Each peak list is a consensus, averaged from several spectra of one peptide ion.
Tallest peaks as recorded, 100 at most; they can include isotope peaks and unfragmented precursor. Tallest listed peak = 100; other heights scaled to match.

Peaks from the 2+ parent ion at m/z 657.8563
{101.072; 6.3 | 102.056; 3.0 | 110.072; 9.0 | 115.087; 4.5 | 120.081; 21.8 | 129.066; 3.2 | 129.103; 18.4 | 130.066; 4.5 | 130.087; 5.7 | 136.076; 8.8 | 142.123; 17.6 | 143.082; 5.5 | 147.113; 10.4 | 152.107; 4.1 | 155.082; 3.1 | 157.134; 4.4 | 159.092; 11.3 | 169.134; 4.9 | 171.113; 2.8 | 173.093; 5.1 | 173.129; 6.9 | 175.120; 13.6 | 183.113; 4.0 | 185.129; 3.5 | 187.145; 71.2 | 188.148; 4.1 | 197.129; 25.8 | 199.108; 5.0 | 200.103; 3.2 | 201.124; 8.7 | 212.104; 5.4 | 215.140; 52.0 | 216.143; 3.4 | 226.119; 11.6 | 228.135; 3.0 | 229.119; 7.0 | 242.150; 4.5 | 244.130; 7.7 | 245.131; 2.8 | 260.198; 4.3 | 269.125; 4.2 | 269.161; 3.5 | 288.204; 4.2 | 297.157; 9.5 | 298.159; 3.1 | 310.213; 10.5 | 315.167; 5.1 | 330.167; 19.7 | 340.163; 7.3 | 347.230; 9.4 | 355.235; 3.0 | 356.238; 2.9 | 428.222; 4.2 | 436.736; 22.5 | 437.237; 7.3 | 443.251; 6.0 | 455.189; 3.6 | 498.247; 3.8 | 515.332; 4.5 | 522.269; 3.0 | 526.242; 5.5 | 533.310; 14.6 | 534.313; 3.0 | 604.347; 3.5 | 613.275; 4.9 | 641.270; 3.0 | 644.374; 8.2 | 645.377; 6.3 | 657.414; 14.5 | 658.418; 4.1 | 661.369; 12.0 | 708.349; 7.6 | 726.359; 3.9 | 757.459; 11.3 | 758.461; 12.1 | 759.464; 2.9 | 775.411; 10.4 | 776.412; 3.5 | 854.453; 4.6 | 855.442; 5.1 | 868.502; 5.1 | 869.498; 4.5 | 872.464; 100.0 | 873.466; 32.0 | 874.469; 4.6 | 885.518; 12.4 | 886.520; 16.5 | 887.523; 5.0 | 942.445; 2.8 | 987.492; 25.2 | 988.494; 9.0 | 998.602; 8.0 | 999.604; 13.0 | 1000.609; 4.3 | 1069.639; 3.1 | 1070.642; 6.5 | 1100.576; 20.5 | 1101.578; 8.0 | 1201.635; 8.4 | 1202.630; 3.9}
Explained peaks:
147.113,y1
260.198,y2
347.230,y3
533.310,y4
604.347,y5
661.369,y6
775.411,y7
872.464,y8
436.736,y8^2
987.492,y9
1100.576,y10
1201.635,y11
215.140,b2
443.251,b4
129.103,y1-18
130.087,y1-17
854.453,y8-18
855.442,y8-17
428.222,y8-17^2
197.129,b2-18
310.213,b3-18
187.145,a2
101.072,int. GA-28
129.066,int. GA
173.129,int. SL-28
183.113,int. SL-18
201.124,int. SL
212.104,int. PN
229.119,int. LD
269.125,int. PNG
330.167,int. TLD
340.163,int. PNGA
526.242,int. PNGAW
613.275,int. PNGAWS
159.092,immonium W
188.148,a2+i
216.143,b2+i
437.237,y8^2+i
534.313,y4+i
776.412,y7+i
873.466,y8+i
874.469,y8+2i
988.494,y9+i
1101.578,y10+i
1202.630,y11+i
Best hit: ITLDPNGAWSLK
Estimated confidence: 99%
Monoisotopic mass: 1313.6980 Da
Intensity explained: 63%
Backbone bonds with an ion: 11 of 11
Order not shown by the fragments: none

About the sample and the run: Source species: Escherichia coli. Method used for fragmentation: HCD.